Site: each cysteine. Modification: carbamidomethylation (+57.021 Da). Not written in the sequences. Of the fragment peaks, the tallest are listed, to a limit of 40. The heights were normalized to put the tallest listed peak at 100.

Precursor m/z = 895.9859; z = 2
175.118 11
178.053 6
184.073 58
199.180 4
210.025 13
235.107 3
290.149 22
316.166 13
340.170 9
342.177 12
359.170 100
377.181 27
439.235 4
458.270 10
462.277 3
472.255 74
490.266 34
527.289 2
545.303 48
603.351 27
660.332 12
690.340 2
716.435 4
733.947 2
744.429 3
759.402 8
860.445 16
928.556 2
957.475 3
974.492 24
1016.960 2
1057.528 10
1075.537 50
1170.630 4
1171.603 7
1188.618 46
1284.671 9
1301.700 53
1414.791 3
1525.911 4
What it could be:
1. [Carbamyl]-VFSIIITNTVDSVPSR (confidence 90%)
Formula: C79H131N21O26; Precursor mass error: -0.1 ppm; Intensity explained: 83%; Bond coverage: 12 of 15; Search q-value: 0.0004; Observed mass: 1789.957 Da
Peak assignments: 359.17: b3-H2O; 472.26: b4-H2O; 1301.70: y12; 1075.54: y10; 545.30: y5; 1188.62: y11; 490.27: b4; 603.35: b5; 377.18: b3; 974.49: y9; 290.15: b2; 860.45: y8; 342.18: y3-NH3; 660.33: y6; 175.12: y1; 458.27: y4; 1057.53: y10-H2O; 1284.67: y12-NH3; 759.40: y7; 1171.60: y11-NH3; 716.44: b6; 1414.79: y13; 235.11: int. FS; 957.48: y9-NH3; 527.29: y5-H2O

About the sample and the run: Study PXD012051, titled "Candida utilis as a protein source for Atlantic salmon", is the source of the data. Biological source: Salmo salar. Sample details: material: blood plasma. Protease: trypsin. MS/MS acquired on Q Exactive.